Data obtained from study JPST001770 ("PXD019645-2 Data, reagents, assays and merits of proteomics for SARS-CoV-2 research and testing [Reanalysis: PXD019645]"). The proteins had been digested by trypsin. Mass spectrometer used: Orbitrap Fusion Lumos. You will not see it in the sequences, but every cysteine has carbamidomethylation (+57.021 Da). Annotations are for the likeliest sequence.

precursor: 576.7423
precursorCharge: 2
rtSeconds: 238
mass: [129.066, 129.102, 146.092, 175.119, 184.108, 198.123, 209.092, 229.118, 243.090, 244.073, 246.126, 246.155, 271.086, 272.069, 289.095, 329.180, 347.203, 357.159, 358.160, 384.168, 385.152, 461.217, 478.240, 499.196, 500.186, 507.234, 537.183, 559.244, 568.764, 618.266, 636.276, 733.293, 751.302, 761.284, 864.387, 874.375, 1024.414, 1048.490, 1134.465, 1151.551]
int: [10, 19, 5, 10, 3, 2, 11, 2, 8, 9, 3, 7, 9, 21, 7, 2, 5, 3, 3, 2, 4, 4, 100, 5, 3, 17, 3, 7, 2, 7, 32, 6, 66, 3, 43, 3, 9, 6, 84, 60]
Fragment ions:
y1 +R	175.119
y2 +A	246.155
y3 +T	347.203
y4 +C	507.234
y5 +E	636.276
y6 +D	751.302
y7 +I	864.387
y8 +C	1024.414
b2 +QC	289.095
y5-H2O	618.266
y6-H2O	733.293
b2-H2O	271.086
b2-NH3	272.069
b3-H2O	384.168
b3-NH3	385.152
b4-H2O	499.196
internal ID	229.118
internal IDE	358.160
Possible peptides:
- QCIDECTAR (99%)
Modified residues: only the fixed ones | Elemental formula: C43H73N15O18S2 | Intensity explained: 42% | Cleavages seen: 8 of 8 | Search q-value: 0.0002 | Precursor neutral mass: 1151.470 Da | Stretches of unproven order: none